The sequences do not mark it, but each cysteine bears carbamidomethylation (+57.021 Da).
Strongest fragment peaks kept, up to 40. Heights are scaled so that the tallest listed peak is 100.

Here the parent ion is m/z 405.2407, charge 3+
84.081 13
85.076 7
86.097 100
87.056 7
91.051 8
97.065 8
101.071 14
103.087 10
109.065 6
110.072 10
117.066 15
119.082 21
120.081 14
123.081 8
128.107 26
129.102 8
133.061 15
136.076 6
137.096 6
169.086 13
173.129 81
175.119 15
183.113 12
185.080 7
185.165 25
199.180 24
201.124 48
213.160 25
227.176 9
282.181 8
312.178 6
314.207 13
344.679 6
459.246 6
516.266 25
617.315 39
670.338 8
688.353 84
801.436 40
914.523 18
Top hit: VTVLIATGFHR (confidence 0.99)
Precursor mass error: +2.0 ppm
Share of listed intensity explained: 76%
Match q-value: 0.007
From protein: Uncharacterized protein (ANACAC_01344, B0MCQ2)
Position in protein: 99-109
Fragment assignments:
86.097 → Imm-L/I
110.072 → Imm-H
120.081 → Imm-F
173.129 → a2
175.119 → y1
183.113 → b2-H2O
185.165 → internal VL-CO
199.180 → internal LI-CO
201.124 → b2
213.160 → internal VL
227.176 → internal LI
282.181 → b3-H2O
312.178 → y2
314.207 → internal TVL
344.679 → y6²⁺
459.246 → y3
516.266 → y4
617.315 → y5
670.338 → y6-H2O
688.353 → y6
801.436 → y7
914.523 → y8

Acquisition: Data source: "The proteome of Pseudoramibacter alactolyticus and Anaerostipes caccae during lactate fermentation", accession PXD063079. The study covers Anaerostipes caccae and Pseudoramibacter alactolyticus. Experimental condition: material: cells; time: mid-exponential phase. Proteolytic enzyme: trypsin. Instrument and fragmentation method: Q Exactive, HCD.